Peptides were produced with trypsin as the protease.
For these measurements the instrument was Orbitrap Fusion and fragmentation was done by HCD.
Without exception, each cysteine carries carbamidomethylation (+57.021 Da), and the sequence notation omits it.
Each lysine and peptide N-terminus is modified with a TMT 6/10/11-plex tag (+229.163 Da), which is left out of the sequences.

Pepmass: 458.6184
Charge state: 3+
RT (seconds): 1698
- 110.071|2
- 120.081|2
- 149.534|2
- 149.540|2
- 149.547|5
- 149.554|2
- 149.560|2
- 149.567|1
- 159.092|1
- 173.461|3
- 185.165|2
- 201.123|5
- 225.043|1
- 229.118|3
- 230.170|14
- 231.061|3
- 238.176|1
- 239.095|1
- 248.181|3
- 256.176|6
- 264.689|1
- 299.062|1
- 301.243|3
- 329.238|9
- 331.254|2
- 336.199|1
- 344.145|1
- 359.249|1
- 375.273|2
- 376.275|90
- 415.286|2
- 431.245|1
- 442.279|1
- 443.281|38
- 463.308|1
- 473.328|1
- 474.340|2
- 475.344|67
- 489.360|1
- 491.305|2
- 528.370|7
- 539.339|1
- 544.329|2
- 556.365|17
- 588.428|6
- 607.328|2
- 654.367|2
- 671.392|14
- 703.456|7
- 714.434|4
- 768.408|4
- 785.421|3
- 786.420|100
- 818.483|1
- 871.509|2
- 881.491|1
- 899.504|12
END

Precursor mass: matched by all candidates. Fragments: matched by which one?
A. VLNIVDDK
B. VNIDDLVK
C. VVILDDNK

B. The b and y ion matches total 5 for A, 12 for B and 2 for C.

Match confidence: 99%
Labelled peaks: 786.420 b5, 376.275 y1, 475.344 y2, 443.281 b2, 556.365 b3, 230.170 intact tag, 671.392 b4, 899.504 b6, 329.238 b1, 703.456 y4, 528.370 a3, 588.428 y3, 201.123 int(ID-28), 768.408 b5-18, 301.243 a1, 229.118 int(ID), 231.061 int(DD), 871.509 a6, 654.367 b4-17, 415.286 a2, 818.483 y5, 238.176 y2^2, 881.491 b6-18, 359.249 y1-17, 344.145 int(IDD), 539.339 b3-17